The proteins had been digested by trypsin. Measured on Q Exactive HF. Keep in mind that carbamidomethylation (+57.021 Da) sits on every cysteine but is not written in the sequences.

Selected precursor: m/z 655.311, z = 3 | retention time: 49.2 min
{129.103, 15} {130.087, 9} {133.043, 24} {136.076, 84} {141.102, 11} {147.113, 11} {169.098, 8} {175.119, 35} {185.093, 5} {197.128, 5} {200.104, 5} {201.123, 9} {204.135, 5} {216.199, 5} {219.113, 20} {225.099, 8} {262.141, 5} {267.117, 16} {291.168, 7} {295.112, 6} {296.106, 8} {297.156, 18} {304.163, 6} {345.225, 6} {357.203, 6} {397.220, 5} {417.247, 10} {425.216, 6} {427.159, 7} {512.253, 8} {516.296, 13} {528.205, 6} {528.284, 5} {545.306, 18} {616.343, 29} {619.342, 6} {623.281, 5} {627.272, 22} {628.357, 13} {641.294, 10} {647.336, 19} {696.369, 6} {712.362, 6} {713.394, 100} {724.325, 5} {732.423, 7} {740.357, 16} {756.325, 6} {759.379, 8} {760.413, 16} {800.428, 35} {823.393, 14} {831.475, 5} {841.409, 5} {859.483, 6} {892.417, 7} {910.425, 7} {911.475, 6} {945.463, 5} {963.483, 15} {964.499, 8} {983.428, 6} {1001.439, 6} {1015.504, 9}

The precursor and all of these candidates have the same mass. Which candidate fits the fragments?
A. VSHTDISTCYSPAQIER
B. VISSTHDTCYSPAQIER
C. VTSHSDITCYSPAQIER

C: VTSHSDITCYSPAQIER. For the b and y ions, the match counts are 13 for A, 12 for B and 16 for C.

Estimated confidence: 0.99
Fragment assignments:
713.394 → y_6+
136.076 → Imm-Y
175.119 → y_1+
800.428 → y_7+
616.343 → y_5+
133.043 → Imm-C(cam)
627.272 → b_6+
297.156 → int. PAQ
545.306 → y_4+
740.357 → b_7+
963.483 → y_8+
823.393 → b_8-H2O+
141.102 → int. PA-CO
417.247 → y_3+
201.123 → b_2+
512.253 → b_5+
169.098 → int. PA
225.099 → int. SH
427.159 → int. SHSD
304.163 → y_2+
712.362 → a_7+
425.216 → b_4+
983.428 → b_9-H2O+
1001.439 → b_9+
696.369 → y_6-NH3+
357.203 → y_6++
200.104 → int. AQ
397.220 → a_4+
528.284 → y_4-NH3+
841.409 → b_8+
185.093 → int. SP